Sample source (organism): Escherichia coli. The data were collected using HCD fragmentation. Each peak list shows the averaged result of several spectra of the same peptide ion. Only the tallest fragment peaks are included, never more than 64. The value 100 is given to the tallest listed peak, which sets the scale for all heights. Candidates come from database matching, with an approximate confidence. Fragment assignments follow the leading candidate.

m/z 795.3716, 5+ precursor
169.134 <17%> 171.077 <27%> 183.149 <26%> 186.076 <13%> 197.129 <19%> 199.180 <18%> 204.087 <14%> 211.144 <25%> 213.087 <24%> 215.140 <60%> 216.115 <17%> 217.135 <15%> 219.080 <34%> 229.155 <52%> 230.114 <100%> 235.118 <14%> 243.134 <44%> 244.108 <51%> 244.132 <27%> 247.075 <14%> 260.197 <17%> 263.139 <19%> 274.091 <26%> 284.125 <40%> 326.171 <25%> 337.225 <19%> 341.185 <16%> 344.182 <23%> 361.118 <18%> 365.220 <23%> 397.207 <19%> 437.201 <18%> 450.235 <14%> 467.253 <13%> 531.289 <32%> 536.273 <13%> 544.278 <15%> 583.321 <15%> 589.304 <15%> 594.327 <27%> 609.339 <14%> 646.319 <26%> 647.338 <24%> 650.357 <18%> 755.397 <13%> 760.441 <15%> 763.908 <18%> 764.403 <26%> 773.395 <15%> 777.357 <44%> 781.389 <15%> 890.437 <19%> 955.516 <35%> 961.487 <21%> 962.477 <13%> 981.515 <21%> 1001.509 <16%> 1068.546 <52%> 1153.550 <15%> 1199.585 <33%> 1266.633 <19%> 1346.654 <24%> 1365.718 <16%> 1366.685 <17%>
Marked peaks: 450.24 -> y4+ | 650.36 -> y6+ | 781.39 -> y7+ | 981.52 -> y9+ | 1068.55 -> y10+ | 1199.59 -> y11+ | 1346.65 -> y12+
Candidate: VRPEFAGHAADM[Oxidation]YLEGSDQHRGWFMSSLMISTAMK
Confidence: 0.55
Runners-up: none